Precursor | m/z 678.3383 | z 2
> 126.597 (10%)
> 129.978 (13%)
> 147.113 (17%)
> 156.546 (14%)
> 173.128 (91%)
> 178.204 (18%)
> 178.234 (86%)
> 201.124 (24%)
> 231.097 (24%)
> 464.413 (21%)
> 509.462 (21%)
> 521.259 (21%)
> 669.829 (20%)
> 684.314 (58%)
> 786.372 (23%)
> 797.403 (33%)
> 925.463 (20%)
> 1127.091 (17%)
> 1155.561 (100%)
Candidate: SITEQLYTASDK
Confidence: high
Alternative assignments: none
Precursor error: +0.3 ppm; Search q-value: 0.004
Annotated peaks: {"y1": 147.113, "a2": 173.128, "b2": 201.124, "internal-TE": 231.097, "y5": 521.259, "p-NH3^2": 669.829, "y6": 684.314, "y7": 797.403, "y8": 925.463, "y10": 1155.561}

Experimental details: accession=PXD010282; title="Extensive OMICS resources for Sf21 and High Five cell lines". The study covers Spodoptera frugiperda and Trichoplusia ni. Conditions of this sample: strain: High Five; material: cells; extract: tryptic peptides, high pH reversed-phase prefractionated; method: MaxQuant Andromeda peak list, HCD FTMS. enzyme=trypsin. Multiply charged fragments may be listed at their singly charged m/z, since the data were charge-deconvoluted.